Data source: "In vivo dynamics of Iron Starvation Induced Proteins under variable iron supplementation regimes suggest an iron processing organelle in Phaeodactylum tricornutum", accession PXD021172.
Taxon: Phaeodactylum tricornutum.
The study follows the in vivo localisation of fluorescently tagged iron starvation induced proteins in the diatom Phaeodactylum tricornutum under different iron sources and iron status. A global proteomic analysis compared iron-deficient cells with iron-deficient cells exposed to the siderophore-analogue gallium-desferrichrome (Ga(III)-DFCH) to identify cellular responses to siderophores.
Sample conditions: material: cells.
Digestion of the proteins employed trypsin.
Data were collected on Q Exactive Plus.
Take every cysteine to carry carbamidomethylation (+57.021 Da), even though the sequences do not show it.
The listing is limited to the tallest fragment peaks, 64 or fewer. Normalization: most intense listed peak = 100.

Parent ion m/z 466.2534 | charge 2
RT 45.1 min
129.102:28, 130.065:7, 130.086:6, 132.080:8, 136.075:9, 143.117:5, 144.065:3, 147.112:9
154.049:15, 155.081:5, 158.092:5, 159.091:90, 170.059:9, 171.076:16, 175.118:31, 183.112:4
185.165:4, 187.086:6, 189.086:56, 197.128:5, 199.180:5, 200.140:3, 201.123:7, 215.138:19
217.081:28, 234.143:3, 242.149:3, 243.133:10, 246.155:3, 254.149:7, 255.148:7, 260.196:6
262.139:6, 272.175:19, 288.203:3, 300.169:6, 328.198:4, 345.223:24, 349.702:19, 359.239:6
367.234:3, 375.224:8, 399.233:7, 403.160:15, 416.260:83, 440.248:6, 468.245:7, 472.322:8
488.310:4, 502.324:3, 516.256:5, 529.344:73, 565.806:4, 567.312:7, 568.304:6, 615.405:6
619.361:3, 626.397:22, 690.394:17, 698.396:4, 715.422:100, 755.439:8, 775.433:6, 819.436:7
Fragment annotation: 175.118 [y1+]; 288.203 [y2+]; 345.223 [y3+]; 416.260 [y4+]; 529.344 [y5+]; 715.422 [y6+]; 217.081 [b2+]; 403.160 [b3+]; 158.092 [y1-NH3+]; 328.198 [y3-NH3+]; 399.233 [y4-NH3+]; 698.396 [y6-NH3+]; 349.702 [y6-NH3++]; 189.086 [a2+]; 242.149 [internal-LAG]; 272.175 [internal-WL-CO]; 300.169 [internal-WL]; 159.091 [imm W]
Match: SEWLAGIR
Match confidence: 99%
PTMs: none | Formula: C42H66N12O12 | Intensity explained: 62% | Cleavages seen: 6 of 7 | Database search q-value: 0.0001 | Protein match: Tyrosinase copper-binding domain-containing protein (PTTT1_LOCUS30588, A0A8J9S7Y1) | Location: 415-422 | Taxon: Phaeodactylum tricornutum